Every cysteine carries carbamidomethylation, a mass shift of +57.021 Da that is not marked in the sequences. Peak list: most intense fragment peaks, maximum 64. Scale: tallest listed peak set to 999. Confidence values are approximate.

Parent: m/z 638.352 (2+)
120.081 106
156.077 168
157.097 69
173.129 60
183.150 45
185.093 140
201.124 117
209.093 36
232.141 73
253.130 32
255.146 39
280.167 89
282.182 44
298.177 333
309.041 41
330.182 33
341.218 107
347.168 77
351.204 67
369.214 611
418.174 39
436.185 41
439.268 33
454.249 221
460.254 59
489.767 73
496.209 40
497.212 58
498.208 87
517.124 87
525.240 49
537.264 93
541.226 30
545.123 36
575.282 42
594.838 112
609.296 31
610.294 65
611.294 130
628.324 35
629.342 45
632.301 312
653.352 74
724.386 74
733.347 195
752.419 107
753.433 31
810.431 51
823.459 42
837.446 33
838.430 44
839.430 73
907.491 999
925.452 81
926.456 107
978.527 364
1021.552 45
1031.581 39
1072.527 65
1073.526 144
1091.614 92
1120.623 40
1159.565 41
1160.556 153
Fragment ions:
156.077 → y(1)
255.146 → y(2)
439.268 → y(4)
810.431 → y(7)
907.491 → y(8)
454.249 → y(8)++
978.527 → y(9)
489.767 → y(9)++
1091.614 → y(10)
594.838 → y(11)++
185.093 → b(2)
298.177 → b(3)
369.214 → b(4)
837.446 → b(8)
1021.552 → b(10)
1120.623 → b(11)
280.167 → b(3)-H2O
351.204 → b(4)-H2O
157.097 → a(2)
341.218 → a(4)
629.342 → parent-H2O++
282.182 → int(PIA)
653.352 → int(PEELAL)
Best hit: SPIAPEELALVH (0.99)
Molecular formula: C58H94N14O18; Calculated monoisotopic mass: 1274.6871 Da; Order not shown by the fragments: E6-L8, A9-L10

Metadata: Sample: Homo sapiens. Frag. method: HCD.